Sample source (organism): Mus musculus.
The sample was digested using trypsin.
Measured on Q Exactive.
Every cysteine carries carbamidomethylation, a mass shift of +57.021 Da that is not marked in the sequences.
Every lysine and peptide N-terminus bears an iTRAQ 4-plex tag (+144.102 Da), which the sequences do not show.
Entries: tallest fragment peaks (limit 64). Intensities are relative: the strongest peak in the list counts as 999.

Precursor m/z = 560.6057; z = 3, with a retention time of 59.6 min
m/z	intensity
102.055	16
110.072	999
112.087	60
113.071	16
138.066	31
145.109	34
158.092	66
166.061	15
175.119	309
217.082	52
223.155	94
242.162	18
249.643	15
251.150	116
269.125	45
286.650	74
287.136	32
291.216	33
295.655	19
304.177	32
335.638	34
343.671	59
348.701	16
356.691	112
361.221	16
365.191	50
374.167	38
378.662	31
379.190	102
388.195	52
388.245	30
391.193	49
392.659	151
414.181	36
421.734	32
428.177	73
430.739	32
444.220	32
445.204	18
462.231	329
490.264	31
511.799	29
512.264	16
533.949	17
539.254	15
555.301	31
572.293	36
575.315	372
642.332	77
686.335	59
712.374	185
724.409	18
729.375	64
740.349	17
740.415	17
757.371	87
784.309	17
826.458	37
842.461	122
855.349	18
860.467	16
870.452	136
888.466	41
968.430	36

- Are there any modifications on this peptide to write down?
  Yes. To be listed: phosphorylation on S3.

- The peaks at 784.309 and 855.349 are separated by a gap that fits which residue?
  The step is 71.040; alanine (A) has residue mass 71.037 and matches it.

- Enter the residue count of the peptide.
  The peptide has 13 residues.

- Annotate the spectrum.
  immonium E 102.055
immonium H 110.072
immonium R-NH3 112.087
whole tag 145.109
y1-NH3 158.092
y1 175.119
internal SE 217.082
internal LH-CO 223.155
internal LH 251.150
b4-H3PO4++ 286.650
y2-NH3 287.136
b4++ 335.638
b5-H3PO4++ 343.671
y6++ 356.691
y3-NH3 374.167
b6-H3PO4++ 379.190
b2 388.245
y3 391.193
b5++ 392.659
b6++ 428.177
y4-H2O 444.220
y4-NH3 445.204
y4 462.231
b4-H3PO4 572.293
y5 575.315
b5-H3PO4 686.335
y6 712.374
b6-H3PO4 757.371
b5 784.309
b6 855.349
b7-H3PO4 870.452
b7 968.430

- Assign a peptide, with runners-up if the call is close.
  SRS[Phospho]DNALHLASER
Posterior probability: 0.90
Alternatives: S[Phospho]RSDNALHLASER (0.05)
The peaks do not settle the modification site.

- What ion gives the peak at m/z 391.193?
  m/z 391.193 is due to y3, that is, the last 3 residues (SER), charge 1+.